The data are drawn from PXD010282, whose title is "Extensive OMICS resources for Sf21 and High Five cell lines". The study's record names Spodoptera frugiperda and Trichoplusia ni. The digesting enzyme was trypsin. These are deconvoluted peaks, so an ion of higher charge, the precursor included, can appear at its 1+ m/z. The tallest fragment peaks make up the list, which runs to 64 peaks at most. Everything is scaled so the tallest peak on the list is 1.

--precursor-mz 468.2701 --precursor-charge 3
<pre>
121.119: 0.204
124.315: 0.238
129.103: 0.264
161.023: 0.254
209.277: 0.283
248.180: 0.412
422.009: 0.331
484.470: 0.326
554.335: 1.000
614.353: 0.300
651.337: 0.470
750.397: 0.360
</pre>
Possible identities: {"VPPLFVVDEFLK": 0.90}
Modifications: none; Theoretical neutral mass: 1401.7908 Da; Error: -1.7 ppm; Backbone bonds with an ion: 3 of 11; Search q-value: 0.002
Interpreted peaks:
<pre>
121.119: 0.204 [?]
124.315: 0.238 [?]
129.103: 0.264 [y1-H2O]
161.023: 0.254 [?]
209.277: 0.283 [?]
248.180: 0.412 [?]
422.009: 0.331 [?]
484.470: 0.326 [?]
554.335: 1.000 [b5]
614.353: 0.300 [?]
651.337: 0.470 [y5]
750.397: 0.360 [y6]
</pre>